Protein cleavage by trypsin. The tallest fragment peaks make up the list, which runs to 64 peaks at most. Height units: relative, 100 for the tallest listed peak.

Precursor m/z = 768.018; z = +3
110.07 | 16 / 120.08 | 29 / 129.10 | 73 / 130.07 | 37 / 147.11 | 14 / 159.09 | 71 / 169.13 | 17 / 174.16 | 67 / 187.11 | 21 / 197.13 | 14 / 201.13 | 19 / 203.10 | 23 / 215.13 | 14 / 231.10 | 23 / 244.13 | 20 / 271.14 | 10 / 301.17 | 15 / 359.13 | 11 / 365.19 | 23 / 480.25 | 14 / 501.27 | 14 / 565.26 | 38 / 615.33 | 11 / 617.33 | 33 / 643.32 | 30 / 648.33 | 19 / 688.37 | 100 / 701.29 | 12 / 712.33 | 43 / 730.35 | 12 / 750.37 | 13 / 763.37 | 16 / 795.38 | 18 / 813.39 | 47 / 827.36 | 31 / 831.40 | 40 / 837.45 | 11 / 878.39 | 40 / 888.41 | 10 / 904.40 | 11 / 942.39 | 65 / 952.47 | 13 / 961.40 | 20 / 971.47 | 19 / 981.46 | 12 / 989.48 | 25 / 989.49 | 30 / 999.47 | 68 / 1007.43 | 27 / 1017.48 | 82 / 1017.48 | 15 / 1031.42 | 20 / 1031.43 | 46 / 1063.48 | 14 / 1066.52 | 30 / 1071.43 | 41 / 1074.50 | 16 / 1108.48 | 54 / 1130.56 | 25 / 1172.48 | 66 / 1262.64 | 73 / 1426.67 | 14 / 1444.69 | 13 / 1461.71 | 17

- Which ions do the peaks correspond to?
  - Imm-H, 110.07
- Imm-F, 120.08
- Imm-W, 159.09
- b2-H2O, 197.13
- int(TE), 231.10
- y3, 365.19
- b4, 480.25
- y5-CH4SO, 501.27
- y5, 565.26
- a5, 615.33
- b5, 643.32
- y6-CH4SO, 648.33
- y6, 712.33
- b6, 730.35
- y7-CH4SO, 763.37
- b7-H2O, 813.39
- y7, 827.36
- b7, 831.40
- y8-CH4SO, 878.39
- y8, 942.39
- a8, 989.49
- b8-H2O, 999.47
- y9-CH4SO, 1007.43
- b8, 1017.48
- y9, 1071.43
- y10-CH4SO, 1108.48
- b9, 1130.56
- y10, 1172.48

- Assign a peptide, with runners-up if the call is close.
  1) LTQHYSTWITEDDFAEM(ox)AK [very strong, 99%]